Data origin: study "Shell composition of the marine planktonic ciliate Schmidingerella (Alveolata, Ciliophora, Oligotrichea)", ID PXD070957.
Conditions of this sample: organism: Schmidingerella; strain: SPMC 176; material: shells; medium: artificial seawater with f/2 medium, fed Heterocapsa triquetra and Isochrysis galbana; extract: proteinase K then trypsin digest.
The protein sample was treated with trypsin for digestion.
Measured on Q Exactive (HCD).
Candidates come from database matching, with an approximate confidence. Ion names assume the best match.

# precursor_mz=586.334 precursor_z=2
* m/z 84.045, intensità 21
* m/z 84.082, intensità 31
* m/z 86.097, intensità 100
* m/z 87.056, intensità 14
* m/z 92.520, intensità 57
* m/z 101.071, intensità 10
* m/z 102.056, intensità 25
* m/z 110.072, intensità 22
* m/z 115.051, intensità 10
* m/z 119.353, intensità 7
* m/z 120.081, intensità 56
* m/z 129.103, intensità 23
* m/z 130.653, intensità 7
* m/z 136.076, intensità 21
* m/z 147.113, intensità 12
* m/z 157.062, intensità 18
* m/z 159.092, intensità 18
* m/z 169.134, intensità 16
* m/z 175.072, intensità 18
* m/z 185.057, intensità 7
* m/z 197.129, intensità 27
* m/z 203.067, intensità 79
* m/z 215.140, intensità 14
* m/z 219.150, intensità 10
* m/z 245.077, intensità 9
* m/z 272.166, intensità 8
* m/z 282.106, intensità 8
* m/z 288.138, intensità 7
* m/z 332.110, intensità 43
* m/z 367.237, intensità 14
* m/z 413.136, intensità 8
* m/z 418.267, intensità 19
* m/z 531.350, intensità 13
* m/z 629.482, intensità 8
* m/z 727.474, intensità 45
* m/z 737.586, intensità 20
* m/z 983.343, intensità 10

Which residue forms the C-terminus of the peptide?
That is lysine (K).

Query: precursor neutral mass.
1170.653 Da [(m/z − 1.00728) × 2].

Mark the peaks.
147.113 y1; 418.267 y4; 531.350 y5; 727.474 y7; 203.067 b2; 332.110 b3; 129.103 y1-H2O; 185.057 b2-H2O; 175.072 a2; 169.134 int. PV-CO; 197.129 int. PV; 215.140 int. LT; 245.077 int. DE; 367.237 int. PVLG; 84.045 immonium E-H2O; 84.082 immonium K-NH3; 86.097 immonium L/I; 102.056 immonium E

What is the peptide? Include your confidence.
SDELPVLGLTK
Certainty: firm, 99%